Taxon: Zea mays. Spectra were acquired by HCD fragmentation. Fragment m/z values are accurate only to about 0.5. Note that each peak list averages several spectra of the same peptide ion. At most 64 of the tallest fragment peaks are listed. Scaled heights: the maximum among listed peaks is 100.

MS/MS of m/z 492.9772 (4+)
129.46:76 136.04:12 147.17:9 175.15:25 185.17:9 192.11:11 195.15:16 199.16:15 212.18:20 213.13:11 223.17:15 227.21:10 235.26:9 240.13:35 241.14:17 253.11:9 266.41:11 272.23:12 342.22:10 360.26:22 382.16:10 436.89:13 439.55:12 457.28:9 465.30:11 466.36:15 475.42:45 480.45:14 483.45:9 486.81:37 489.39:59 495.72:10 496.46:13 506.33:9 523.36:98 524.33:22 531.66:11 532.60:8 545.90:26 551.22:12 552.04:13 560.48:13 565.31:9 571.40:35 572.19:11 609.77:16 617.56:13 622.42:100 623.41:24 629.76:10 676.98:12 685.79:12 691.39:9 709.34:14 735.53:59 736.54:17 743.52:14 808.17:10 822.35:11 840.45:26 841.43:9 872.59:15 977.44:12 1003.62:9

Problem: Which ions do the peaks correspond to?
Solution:
- y1 +R, 175.15
- y3 +AN, 360.26
- y4 +Y, 523.36
- y5 +V, 622.42
- y6 +L, 735.53
- y7 +H, 872.59
- y7^2, 436.89
- y8 +M, 1003.62
- y10^2 +TE, 617.56
- y12^2 +DH, 743.52
- y13^2 +E, 808.17
- y14^3 +P, 571.40
- y2-NH3, 272.23
- y3-H2O, 342.22
- y4-NH3, 506.33
- b2-H2O, 240.13
- Y immonium, 136.04
- y4 isotope, 524.33
- y5 isotope, 623.41
- y6 isotope, 736.54

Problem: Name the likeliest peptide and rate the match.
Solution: EQPEDHTEMHLVYANR [99%]

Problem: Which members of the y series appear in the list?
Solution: y1, y3, y4, y5, y6, y7, y8, y10, y12, y13 and y14.

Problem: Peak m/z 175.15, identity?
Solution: The peak at m/z 175.15 comes from y1, that is, the last residue (R), charge 1+.

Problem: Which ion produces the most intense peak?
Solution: The signal at m/z 622.42 is annotated y5: the last 5 residues (VYANR), charge 1+.